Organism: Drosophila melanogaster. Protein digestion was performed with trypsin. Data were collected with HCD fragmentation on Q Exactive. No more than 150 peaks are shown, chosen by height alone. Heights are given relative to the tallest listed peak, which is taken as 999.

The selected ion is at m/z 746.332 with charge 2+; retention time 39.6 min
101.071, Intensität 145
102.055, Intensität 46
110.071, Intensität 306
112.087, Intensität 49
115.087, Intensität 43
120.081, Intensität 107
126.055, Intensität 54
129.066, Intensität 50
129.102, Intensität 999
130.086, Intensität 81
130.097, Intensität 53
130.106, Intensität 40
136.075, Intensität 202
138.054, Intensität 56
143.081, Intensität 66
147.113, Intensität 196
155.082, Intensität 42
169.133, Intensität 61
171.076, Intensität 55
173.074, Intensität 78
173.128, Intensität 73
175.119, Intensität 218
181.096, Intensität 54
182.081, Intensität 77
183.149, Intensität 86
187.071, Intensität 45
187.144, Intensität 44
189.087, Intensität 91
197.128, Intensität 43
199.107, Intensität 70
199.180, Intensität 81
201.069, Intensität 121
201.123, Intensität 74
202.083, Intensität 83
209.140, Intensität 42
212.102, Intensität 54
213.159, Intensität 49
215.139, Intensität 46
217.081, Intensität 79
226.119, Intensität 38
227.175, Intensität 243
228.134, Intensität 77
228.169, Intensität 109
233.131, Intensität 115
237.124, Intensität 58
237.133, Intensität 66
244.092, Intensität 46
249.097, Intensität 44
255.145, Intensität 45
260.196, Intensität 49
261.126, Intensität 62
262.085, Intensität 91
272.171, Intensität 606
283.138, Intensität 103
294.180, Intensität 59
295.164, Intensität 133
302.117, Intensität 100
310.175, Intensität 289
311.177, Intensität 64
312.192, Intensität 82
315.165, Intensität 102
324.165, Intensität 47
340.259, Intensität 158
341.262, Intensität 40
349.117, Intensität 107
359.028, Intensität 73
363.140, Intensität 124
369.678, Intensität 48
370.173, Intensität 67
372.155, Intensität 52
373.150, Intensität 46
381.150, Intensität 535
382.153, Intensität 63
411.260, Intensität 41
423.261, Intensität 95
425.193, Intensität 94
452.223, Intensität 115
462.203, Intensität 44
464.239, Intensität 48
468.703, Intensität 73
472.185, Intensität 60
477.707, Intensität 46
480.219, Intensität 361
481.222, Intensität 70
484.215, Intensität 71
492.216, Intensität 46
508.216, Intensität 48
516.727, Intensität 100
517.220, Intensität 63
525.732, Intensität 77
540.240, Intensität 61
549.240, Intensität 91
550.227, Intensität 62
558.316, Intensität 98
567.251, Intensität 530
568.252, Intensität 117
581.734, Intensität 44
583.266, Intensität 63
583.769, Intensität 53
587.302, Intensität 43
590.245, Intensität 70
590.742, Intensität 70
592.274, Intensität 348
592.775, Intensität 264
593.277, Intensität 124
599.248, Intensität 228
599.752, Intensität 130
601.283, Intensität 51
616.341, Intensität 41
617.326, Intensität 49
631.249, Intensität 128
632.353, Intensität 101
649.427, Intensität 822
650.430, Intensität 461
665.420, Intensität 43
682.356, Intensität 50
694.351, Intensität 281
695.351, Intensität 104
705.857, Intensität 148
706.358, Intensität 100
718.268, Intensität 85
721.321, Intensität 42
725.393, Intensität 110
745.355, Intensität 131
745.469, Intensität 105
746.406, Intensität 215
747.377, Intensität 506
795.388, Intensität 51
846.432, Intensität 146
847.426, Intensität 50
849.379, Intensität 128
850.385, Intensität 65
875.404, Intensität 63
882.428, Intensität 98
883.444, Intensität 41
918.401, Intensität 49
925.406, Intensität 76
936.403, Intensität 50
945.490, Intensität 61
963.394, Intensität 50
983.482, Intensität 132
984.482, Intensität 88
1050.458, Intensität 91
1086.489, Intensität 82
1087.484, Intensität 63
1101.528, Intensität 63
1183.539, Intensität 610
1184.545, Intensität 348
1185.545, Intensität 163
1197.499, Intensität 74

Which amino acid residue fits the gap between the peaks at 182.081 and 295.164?
Observed 113.083, residue mass 113.084, matched to leucine or isoleucine (L/I).

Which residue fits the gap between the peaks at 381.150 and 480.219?
Taking the difference yields 99.069, in agreement with valine (V), residue mass 99.068.

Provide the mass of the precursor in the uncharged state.
By the relation M = (m/z − 1.00728) × 2, M is 1490.649 Da.

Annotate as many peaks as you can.
182.08: y1, 295.16: y2, 925.41: y8, 244.09: b2, 381.15: b3, 480.22: b4, 567.25: b5, 721.32: b7, 849.38: b8, 425.19: b8 2+, 936.40: b9, 1050.46: b10, 525.73: b10 2+, 1197.50: b11, 599.25: b11 2+, 363.14: b3-H2O, 462.20: b4-H2O, 549.24: b5-H2O, 550.23: b5-NH3, 918.40: b9-H2O, 516.73: b10-H2O 2+, 517.22: b10-NH3 2+, 590.25: b11-H2O 2+, 452.22: a4, 283.14: internal PGQ, 324.17: internal HVS, 349.12: internal SNM(+15.99), 370.17: internal SPGQ, 484.22: internal PGQSN, 631.25: internal PGQSNM(+15.99), 101.07: imm. Q, 110.07: imm. H, 136.08: imm. Y, 382.15: b3 iso1, 481.22: b4 iso1, 568.25: b5 iso1, 590.74: b11-H2O 2+ iso1, 599.75: b11 2+ iso1, 850.39: b8 iso1

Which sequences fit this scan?
DQHVSPGQSNM(+15.99)LY
Confidence: confident